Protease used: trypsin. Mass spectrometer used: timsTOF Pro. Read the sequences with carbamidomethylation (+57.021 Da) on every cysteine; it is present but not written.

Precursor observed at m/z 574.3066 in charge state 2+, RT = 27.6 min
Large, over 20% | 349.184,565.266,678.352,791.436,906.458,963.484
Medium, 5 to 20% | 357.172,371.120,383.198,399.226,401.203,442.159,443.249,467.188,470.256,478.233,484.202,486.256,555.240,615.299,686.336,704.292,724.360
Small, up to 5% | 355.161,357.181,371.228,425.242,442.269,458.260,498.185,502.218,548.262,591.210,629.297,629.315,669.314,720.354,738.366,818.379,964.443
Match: AIGDLISEAMK (confidence 99%)
Modified residues: none
Calculated monoisotopic mass: 1146.5955 Da
Error: +2.8 ppm
Intensity explained: 69%
Bonds covered: 7 of 10
Residues the ladder does not order: A1-I2, A9-K11
Labelled peaks:
y3	349.184
b4	357.181
internal-IGDL	399.226
internal-ISEA	401.203
a5	442.269
internal-LISE	443.249
b5	470.256
y4	478.233
y5	565.266
y6	678.352
y7	791.436
y8	906.458
y9	963.484